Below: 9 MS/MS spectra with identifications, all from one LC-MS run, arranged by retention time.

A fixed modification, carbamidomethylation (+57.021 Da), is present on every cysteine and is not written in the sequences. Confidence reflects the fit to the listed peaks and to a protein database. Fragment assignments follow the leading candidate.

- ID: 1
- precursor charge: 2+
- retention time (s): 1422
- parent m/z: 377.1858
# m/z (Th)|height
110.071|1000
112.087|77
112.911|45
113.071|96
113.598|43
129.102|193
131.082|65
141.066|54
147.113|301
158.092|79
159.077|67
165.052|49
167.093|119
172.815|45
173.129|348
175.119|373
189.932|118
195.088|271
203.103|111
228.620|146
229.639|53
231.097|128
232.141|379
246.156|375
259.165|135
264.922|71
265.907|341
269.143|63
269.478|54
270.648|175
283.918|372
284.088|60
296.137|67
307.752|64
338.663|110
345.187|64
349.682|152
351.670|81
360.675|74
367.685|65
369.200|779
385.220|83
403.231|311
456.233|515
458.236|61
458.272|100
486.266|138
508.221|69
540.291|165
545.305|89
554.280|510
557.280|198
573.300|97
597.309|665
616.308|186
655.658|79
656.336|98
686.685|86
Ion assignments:
| m/z | ion |
|---|---|
| 175.119 | y1 |
| 246.156 | y2 |
| 458.236 | y4 |
| 616.308 | y6 |
| 195.088 | b2 |
| 296.137 | b3 |
| 508.221 | b5 |
| 158.092 | y1-NH3 |
| 167.093 | a2 |
| 110.071 | H immonium |
| 112.087 | R-NH3 immonium |
Match: HGTPDAR
P(correct): 95%

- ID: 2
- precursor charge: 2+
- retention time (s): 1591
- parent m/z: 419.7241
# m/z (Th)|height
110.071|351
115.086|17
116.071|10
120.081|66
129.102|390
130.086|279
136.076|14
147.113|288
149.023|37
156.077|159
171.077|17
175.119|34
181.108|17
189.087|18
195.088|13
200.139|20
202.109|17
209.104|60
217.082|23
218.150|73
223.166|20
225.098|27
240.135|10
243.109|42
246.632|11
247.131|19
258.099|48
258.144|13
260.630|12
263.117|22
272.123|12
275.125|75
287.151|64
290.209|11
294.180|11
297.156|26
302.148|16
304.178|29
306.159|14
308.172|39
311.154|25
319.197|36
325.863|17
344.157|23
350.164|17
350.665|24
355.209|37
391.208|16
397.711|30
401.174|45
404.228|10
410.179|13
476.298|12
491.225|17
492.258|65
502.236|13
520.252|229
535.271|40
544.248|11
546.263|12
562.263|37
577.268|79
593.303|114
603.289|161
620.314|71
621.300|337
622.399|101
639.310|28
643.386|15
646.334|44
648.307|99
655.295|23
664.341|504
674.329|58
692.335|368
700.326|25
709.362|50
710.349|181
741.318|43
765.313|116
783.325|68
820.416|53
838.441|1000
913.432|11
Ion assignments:
| m/z | ion |
|---|---|
| 147.113 | y1 |
| 218.150 | y2 |
| 319.197 | y3 |
| 535.271 | y5 |
| 304.178 | b2 |
| 391.208 | b3 |
| 520.252 | b4 |
| 260.630 | b4^2 |
| 621.300 | b5 |
| 311.154 | b5^2 |
| 692.335 | b6 |
| 129.102 | y1-H2O |
| 130.086 | y1-NH3 |
| 200.139 | y2-H2O |
| 287.151 | b2-NH3 |
| 502.236 | b4-H2O |
| 603.289 | b5-H2O |
| 302.148 | b5-H2O^2 |
| 674.329 | b6-H2O |
| 492.258 | a4 |
| 593.303 | a5 |
| 664.341 | a6 |
| 838.441 | precursor |
| 120.081 | F immonium |
Match: FRSETAK
P(correct): 98%

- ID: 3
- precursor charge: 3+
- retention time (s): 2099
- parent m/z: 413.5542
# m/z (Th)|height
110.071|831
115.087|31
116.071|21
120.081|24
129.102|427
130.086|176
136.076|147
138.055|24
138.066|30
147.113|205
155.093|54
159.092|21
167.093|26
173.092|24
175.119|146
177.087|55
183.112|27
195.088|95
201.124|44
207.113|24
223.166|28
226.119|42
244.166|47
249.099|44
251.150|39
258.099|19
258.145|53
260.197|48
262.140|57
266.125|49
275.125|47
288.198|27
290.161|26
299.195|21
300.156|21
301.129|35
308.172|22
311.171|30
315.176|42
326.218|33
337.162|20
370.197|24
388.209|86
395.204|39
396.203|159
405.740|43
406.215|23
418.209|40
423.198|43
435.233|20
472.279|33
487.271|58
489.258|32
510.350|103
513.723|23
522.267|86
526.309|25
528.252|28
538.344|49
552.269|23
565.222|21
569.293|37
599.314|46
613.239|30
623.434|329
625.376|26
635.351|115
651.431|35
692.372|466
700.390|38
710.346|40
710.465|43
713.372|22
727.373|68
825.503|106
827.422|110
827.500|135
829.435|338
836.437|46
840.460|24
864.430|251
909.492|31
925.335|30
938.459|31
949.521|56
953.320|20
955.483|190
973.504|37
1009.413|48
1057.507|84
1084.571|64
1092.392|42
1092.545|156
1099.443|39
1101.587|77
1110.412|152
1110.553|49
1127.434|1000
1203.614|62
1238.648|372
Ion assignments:
| m/z | ion |
|---|---|
| 147.113 | y1 |
| 262.140 | y2 |
| 395.204 | y6^2 |
| 487.271 | y8^2 |
| 1101.587 | y9 |
| 266.125 | b2 |
| 337.162 | b3 |
| 864.430 | b7 |
| 489.258 | b8^2 |
| 1092.545 | b9 |
| 129.102 | y1-H2O |
| 130.086 | y1-NH3 |
| 1084.571 | y9-NH3 |
| 249.099 | b2-NH3 |
| 836.437 | a7 |
| 1238.648 | precursor |
| 110.071 | H immonium |
Match: HQALREEIDK
P(correct): 99%

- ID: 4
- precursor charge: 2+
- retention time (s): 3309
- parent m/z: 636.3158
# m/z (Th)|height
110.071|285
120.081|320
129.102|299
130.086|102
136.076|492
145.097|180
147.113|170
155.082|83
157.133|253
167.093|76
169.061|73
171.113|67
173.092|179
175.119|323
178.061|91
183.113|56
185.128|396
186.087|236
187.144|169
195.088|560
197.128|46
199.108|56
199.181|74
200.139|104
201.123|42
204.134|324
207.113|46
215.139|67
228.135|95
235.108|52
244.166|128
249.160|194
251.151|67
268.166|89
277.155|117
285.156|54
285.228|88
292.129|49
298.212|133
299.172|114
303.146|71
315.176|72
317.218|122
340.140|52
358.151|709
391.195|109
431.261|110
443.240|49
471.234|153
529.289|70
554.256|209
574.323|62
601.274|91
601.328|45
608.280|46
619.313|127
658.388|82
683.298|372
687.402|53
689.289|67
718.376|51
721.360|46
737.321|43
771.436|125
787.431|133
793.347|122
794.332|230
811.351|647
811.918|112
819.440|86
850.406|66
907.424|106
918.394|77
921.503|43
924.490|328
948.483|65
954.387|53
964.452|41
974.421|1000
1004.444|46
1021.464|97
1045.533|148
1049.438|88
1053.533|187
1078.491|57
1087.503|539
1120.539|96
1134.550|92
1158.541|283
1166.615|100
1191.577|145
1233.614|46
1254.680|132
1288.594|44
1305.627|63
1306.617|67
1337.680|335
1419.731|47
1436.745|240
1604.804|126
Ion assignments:
| m/z | ion |
|---|---|
| 175.119 | y1 |
| 391.195 | y3 |
| 554.256 | y4 |
| 683.298 | y5 |
| 811.351 | y6 |
| 974.421 | y7 |
| 1087.503 | y8 |
| 1158.541 | y9 |
| 185.128 | b2 |
| 298.212 | b3 |
| 718.376 | b6 |
| 793.347 | y6-H2O |
| 794.332 | y6-NH3 |
| 157.133 | a2 |
| 136.076 | Y immonium |
Match: LALYQEYTDR
P(correct): 99%
Probably mixed in: ATIGQVGNLEHENINIGK, 3+, precursor 636.34. Ions: y1 147.113, b2 173.092, y2 204.134, y3 317.218, y4 431.261, y6 658.388, y7 787.431, y8 924.490, y9 1053.533, y10 1166.615, y12 1337.680, y13 1436.745

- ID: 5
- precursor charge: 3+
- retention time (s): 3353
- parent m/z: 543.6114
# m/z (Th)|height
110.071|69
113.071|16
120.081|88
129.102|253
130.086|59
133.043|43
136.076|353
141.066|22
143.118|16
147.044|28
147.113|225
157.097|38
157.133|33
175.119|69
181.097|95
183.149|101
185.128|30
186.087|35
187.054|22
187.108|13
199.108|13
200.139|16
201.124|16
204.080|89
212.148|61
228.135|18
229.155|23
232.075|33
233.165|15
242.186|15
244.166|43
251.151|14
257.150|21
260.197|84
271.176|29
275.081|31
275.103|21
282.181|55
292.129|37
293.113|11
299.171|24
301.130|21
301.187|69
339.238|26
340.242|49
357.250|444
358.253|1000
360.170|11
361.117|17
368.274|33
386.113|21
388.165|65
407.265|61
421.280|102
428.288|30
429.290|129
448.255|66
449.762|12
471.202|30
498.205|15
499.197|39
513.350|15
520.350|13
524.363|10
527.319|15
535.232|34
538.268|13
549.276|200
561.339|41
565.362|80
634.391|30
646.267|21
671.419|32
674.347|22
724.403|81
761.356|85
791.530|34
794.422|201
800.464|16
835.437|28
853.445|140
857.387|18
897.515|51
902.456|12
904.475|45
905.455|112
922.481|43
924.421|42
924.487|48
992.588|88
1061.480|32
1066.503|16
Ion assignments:
| m/z | ion |
|---|---|
| 175.119 | y1 |
| 549.276 | y4 |
| 761.356 | y6 |
| 924.421 | y7 |
| 1061.480 | y8 |
| 157.097 | b2 |
| 228.135 | b3 |
| 129.102 | a2 |
| 200.139 | a3 |
| 110.071 | H immonium |
| 136.076 | Y immonium |
Match: GVANIIHYPDPNYR
P(correct): 98%
Probably mixed in: CAEYLFGPK, 2+, precursor 542.76. Ions: y1 147.113, b2 232.075, y2 244.166, y3 301.187, b3 361.117, y4 448.255, y5 561.339, y6 724.403, y7 853.445, y8 924.487

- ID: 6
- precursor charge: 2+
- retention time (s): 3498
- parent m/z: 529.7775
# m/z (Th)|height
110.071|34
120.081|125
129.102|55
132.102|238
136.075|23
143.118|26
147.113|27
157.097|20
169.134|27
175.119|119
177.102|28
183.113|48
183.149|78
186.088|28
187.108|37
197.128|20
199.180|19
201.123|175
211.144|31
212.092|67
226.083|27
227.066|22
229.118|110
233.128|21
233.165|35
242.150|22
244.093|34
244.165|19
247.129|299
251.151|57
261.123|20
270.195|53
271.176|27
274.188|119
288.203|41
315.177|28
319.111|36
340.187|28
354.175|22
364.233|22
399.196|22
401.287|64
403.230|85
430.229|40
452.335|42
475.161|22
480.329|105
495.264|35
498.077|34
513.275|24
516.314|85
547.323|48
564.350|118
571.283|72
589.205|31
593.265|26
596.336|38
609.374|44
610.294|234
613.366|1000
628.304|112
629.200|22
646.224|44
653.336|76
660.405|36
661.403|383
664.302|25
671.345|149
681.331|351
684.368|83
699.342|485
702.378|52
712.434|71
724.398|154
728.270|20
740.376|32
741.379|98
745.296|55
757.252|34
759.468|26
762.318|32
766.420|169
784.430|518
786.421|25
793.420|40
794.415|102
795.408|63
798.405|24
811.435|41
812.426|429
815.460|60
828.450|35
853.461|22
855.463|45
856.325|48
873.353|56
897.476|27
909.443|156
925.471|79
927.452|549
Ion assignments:
| m/z | ion |
|---|---|
| 132.102 | y1 |
| 247.129 | y2 |
| 702.378 | y6 |
| 815.460 | y7 |
| 244.093 | b2 |
| 513.275 | b4 |
| 628.304 | b5 |
| 699.342 | b6 |
| 812.426 | b7 |
| 927.452 | b8 |
| 229.118 | y2-H2O |
| 684.368 | y6-H2O |
| 226.083 | b2-H2O |
| 227.066 | b2-NH3 |
| 495.264 | b4-H2O |
| 610.294 | b5-H2O |
| 681.331 | b6-H2O |
| 794.415 | b7-H2O |
| 909.443 | b8-H2O |
| 671.345 | a6 |
| 784.430 | a7 |
Match: ENIRDAIDL
P(correct): 99%
Probably mixed in: RLPIEDSNPYILR, 3+, precursor 529.29. Ions: y1 175.119, b2 270.195, y2 288.203, y3 401.287, b4 480.329, y4 564.350, b5 609.374, y5 661.403, b6 724.398, b7 811.435, b8 925.471

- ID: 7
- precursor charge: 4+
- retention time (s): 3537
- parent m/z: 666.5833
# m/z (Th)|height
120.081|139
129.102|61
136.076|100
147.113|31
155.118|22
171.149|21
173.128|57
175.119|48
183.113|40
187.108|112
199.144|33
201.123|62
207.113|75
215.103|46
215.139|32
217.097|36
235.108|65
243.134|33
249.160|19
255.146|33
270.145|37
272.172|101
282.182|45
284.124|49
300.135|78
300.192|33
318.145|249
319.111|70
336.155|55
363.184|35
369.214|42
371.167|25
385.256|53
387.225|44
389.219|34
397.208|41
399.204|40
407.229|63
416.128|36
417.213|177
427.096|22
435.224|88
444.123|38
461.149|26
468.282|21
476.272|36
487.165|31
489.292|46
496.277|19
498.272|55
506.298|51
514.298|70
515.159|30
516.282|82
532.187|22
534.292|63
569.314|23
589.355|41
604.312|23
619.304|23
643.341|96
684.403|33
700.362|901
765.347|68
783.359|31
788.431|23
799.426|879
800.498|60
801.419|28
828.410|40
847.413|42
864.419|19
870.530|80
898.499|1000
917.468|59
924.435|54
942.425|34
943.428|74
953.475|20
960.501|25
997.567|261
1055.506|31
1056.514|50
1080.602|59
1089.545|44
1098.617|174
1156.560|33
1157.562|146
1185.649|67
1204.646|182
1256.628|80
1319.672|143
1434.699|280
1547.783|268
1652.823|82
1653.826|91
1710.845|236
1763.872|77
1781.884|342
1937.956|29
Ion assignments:
| m/z | ion |
|---|---|
| 175.119 | y1 |
| 489.292 | y4 |
| 604.312 | y5 |
| 1204.646 | y11 |
| 1319.672 | y12 |
| 1434.699 | y13 |
| 1547.783 | y14 |
| 1710.845 | y15 |
| 1781.884 | y16 |
| 783.359 | b8 |
| 953.475 | b10 |
| 847.413 | y15-NH3^2 |
| 1763.872 | y16-H2O |
| 765.347 | b8-H2O |
| 864.419 | b9-H2O |
| 284.124 | int(EPG) |
| 136.076 | Y immonium |
Match: EGKEPGQGVAYLDDGTMIVVDTGRR
P(correct): 90%
Probably mixed in: FSTVVVGEEIPR, 2+, precursor 666.86. Ions: b2 235.108, y2 272.172, b3 336.155, y3 385.256, b4 435.224, y4 514.298, b5 534.292, y5 643.341, y6 700.362, y7 799.426, y8 898.499, y9 997.567, y10 1098.617, y11 1185.649

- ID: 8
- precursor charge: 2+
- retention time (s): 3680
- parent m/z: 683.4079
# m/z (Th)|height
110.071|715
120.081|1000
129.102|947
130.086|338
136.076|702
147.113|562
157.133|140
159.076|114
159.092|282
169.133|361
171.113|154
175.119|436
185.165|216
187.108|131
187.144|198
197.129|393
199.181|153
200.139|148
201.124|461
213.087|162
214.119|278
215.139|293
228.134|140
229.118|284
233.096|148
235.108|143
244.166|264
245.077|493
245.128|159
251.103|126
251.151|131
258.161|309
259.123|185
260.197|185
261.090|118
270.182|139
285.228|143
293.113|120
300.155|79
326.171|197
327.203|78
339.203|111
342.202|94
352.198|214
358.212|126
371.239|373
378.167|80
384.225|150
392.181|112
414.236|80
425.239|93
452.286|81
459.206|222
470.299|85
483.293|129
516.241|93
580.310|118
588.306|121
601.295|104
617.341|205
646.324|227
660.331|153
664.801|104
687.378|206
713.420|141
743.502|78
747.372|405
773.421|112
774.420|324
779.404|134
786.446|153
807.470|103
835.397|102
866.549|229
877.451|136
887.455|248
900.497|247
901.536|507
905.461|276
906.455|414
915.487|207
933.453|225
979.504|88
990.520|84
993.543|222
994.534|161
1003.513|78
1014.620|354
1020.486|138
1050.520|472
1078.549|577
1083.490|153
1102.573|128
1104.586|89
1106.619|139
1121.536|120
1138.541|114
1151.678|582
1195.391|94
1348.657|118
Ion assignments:
| m/z | ion |
|---|---|
| 147.113 | y1 |
| 260.197 | y2 |
| 901.536 | y8 |
| 1014.620 | y9 |
| 1151.678 | y10 |
| 215.139 | b2 |
| 352.198 | b3 |
| 580.310 | b5 |
| 993.543 | b9 |
| 1106.619 | b10 |
| 129.102 | y1-H2O |
| 130.086 | y1-NH3 |
| 470.299 | y4-NH3 |
| 197.129 | b2-H2O |
| 187.144 | a2 |
| 327.203 | int(VNI) |
| 342.202 | int(LDI) |
| 414.236 | int(ISVN) |
| 110.071 | H immonium |
Match: LTHLDISVNIIK
P(correct): 99%
Probably mixed in: WVYEVVAENVR, 2+, precursor 682.35. Ions: y1 175.119, y5 588.306, y6 687.378, y7 786.446, y8 915.487, y9 1078.549

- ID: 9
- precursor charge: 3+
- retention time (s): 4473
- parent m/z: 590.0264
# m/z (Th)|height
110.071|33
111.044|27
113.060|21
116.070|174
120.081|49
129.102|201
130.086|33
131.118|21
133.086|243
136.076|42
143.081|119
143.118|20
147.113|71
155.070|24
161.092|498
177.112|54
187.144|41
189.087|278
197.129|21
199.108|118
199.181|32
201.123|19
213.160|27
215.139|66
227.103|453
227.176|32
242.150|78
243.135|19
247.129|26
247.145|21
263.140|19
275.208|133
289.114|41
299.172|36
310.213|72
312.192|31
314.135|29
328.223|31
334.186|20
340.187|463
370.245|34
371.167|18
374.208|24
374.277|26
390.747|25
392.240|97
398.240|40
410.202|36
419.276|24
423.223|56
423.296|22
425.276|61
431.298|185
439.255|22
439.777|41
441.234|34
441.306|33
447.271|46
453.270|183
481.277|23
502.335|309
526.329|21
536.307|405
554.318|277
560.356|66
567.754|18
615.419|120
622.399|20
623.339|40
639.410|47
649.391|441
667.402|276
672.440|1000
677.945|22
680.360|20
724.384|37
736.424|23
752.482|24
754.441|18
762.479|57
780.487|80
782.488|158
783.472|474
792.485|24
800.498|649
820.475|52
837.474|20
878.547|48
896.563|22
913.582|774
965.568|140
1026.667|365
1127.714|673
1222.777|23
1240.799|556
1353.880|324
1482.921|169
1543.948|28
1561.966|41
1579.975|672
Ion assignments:
| m/z | ion |
|---|---|
| 147.113 | y1 |
| 275.208 | y2 |
| 374.277 | y3 |
| 431.298 | y4 |
| 502.335 | y5 |
| 615.419 | y6 |
| 672.440 | y7 |
| 800.498 | y8 |
| 913.582 | y9 |
| 1026.667 | y10 |
| 1127.714 | y11 |
| 1240.799 | y12 |
| 1353.880 | y13 |
| 1482.921 | y14 |
| 1579.975 | y15 |
| 189.087 | b2 |
| 129.102 | y1-H2O |
| 130.086 | y1-NH3 |
| 783.472 | y8-NH3 |
| 392.240 | y8-NH3^2 |
| 896.563 | y9-NH3 |
| 1222.777 | y12-H2O |
| 1561.966 | y15-H2O |
| 623.339 | b6-H2O |
| 724.384 | b7-H2O |
| 837.474 | b8-H2O |
| 161.092 | a2 |
| 187.144 | int(LT-CO) |
| 197.129 | int(LT-H2O) |
| 199.108 | int(PE-CO) |
| 199.181 | int(IL-CO) |
| 215.139 | int(LT) |
| 227.103 | int(PE) |
| 227.176 | int(IL) |
| 242.150 | int(LQ) |
| 243.135 | int(EI) |
| 299.172 | int(LQG) |
| 310.213 | int(ILT-H2O) |
| 314.135 | int(SPE) |
| 328.223 | int(ILT) |
| 340.187 | int(PEI) |
| 441.306 | int(ILTI) |
| 453.270 | int(PEIL) |
| 554.318 | int(PEILT) |
| 667.402 | int(PEILTI) |
Match: TSPEILTILQGLAGVKK
P(correct): 99%

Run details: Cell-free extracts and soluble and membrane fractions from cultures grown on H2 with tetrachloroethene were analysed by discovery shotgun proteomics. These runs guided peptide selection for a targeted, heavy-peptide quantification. The protease here was trypsin. Mass spectrometer used: Orbitrap Exploris 480.